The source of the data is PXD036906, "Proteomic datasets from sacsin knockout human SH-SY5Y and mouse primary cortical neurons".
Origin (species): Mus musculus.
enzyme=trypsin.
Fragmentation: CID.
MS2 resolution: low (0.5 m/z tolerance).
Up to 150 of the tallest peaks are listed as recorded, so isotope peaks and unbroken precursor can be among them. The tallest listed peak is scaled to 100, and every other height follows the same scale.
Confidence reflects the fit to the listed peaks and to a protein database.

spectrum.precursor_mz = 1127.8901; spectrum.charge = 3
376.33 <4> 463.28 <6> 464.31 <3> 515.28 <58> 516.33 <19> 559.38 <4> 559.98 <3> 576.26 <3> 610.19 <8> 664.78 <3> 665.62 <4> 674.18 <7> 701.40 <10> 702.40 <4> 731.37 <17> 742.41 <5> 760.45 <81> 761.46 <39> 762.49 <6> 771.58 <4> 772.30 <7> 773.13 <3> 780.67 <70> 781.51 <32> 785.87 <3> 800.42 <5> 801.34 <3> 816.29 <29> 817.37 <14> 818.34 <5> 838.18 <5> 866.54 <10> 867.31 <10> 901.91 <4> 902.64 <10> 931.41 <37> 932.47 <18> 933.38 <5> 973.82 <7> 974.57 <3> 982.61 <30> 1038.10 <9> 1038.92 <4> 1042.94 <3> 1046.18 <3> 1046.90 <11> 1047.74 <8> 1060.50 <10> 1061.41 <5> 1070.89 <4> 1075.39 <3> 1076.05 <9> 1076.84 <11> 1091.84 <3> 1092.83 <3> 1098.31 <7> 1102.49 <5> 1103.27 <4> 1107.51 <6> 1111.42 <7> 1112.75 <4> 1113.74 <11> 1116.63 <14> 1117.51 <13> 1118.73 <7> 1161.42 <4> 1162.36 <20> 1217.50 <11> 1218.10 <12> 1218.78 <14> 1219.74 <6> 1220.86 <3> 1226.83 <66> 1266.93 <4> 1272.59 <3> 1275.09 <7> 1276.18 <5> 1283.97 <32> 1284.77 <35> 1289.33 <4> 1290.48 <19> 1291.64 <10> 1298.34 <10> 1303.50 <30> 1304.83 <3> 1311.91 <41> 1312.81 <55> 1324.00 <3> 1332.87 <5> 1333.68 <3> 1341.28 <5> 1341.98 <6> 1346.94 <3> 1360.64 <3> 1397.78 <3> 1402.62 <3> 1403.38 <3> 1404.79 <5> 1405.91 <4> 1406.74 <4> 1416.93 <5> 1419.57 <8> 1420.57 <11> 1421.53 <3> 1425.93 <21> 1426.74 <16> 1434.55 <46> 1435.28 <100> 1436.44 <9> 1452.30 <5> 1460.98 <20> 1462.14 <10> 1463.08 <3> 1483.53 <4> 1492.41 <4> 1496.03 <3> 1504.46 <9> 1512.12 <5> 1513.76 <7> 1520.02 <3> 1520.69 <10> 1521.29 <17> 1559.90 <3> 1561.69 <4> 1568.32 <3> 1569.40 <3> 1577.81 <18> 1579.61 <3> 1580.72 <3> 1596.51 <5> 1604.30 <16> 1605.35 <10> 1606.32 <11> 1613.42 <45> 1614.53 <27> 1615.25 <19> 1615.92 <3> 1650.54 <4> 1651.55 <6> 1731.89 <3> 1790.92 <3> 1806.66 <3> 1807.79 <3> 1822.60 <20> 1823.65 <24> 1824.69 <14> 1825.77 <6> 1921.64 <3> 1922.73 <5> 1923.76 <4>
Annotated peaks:
y(1) +K(tmt): 376.33
y(2) +S: 463.28
y(3) +L: 576.26
y(5) +PS: 760.45
y(7) +TK(tmt): 1218.78
y(7)++: 610.19
y(8) +Q: 1346.94
y(9) +N: 1460.98
y(10) +V: 1559.90
y(10)++: 780.67
y(12) +GD: 1731.89
y(12)++: 866.54
y(15)++ +EC(cam)A: 1046.90
y(19)++: 1283.97
y(20)++ +D: 1341.28
y(22)++ +GE: 1434.55
y(24)++ +GD: 1520.69
b(3) +(tmt)-IGD: 515.28
b(5) +GE: 701.40
b(6) +D: 816.29
b(7) +D: 931.41
b(8) +E: 1060.50
b(9) +T: 1161.42
b(10) +E: 1290.48
b(11) +E: 1419.57
b(12) +C(cam): 1579.61
b(13) +A: 1650.54
b(15) +GD: 1822.60
b(16) +V: 1921.64
b(20)++: 1311.91
y(5)-H2O: 742.41
b(3) 13C: 516.33
b(5) 13C: 702.40
y(5) 13C: 761.46
b(6) 13C: 817.37
b(7) 13C: 932.47
b(8) 13C: 1061.41
y(7) 13C: 1219.74
b(10) 13C: 1291.64
y(9) 13C: 1462.14
b(12) 13C: 1580.72
b(15) 13C: 1823.65
Rank 1: (tmt)-IGDGEDDETEEC(cam)AGDVNQTK(tmt)PSLSK(tmt) (0.99)
Mods: a TMT 6/10/11-plex tag on the N-terminus, carbamidomethylation on C12, a TMT 6/10/11-plex tag on K20 and a TMT 6/10/11-plex tag on K25 | Mass error: -0.4 ppm | Share of listed intensity explained: 41% | Cleavages seen: 19 of 24 | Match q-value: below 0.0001 | Stretches of unproven order: G2-D3, G4-E5, G14-D15, T19-K20, P21-S22